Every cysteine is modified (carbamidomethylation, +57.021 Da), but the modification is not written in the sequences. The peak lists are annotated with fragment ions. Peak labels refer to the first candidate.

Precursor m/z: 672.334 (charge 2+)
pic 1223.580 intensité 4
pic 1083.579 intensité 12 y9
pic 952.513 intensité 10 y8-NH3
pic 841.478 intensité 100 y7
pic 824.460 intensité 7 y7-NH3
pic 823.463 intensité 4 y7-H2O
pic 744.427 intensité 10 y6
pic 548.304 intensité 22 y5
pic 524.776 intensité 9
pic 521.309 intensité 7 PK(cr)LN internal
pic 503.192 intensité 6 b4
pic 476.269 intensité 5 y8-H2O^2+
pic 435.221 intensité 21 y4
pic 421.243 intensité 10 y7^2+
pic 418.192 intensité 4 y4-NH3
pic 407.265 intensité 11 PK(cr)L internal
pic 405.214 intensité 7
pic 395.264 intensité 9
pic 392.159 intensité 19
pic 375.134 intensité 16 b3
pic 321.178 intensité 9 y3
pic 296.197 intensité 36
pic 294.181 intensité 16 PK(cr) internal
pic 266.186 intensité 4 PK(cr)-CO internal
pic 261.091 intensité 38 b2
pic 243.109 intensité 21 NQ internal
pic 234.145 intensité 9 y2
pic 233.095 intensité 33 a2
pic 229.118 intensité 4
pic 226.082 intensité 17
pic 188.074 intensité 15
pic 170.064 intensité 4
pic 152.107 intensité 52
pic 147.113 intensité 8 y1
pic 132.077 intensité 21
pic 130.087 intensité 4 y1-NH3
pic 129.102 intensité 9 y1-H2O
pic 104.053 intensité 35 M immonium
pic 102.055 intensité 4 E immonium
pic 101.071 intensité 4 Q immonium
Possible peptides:
1. MENQPK(cr)LNSSK	99%
Mods: crotonylation on K6
Formula: C56H94N16O20S
Monoisotopic mass: 1342.6551 Da
Matched intensity: 69%
Protein: RNA chaperone ProQ (proQ, Q8XCM4)
Location: 1-11
Observed mass: 1342.653 Da

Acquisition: Derived from Escherichia coli. Recorded for this sample: material: whole-cell protein; genotype: wild type; extract: crotonyl-lysine peptide enrichment. Enzyme used for proteolysis: trypsin. The measurements used Q Exactive as the mass spectrometer and HCD for fragmentation.